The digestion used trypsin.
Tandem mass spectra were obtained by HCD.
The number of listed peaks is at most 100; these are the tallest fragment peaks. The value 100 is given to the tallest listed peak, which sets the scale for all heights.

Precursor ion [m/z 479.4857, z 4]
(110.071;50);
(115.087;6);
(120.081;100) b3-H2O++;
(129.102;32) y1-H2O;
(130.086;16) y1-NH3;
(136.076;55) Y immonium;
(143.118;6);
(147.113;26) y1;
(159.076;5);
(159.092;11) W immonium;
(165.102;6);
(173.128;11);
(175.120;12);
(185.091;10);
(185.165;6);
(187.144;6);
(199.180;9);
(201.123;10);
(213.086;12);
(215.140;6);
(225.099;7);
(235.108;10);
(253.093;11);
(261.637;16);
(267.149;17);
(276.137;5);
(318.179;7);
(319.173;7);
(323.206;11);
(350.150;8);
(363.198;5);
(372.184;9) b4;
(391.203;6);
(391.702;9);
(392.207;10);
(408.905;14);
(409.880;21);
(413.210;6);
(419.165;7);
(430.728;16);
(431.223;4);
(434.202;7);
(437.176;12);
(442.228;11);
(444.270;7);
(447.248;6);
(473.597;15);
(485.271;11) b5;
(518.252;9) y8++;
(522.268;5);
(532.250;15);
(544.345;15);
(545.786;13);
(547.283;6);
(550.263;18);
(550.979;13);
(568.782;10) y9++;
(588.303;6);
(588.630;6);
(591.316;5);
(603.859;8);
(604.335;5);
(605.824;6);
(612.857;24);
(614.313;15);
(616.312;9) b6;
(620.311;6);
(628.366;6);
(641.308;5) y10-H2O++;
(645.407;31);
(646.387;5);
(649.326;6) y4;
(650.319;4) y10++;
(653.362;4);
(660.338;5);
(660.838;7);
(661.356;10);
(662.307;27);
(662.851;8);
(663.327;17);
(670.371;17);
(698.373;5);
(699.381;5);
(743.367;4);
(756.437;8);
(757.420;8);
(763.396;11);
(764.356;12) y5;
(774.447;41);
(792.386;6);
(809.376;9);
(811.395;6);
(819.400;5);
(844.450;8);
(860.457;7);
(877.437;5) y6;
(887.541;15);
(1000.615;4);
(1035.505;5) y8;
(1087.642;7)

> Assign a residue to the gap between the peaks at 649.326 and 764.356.
They sit 115.030 apart, and that matches aspartate (D) (residue mass 115.027).

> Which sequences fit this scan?
KGADIMYTGTLDC[Carbamidomethyl]WRK
Reliability: 0.99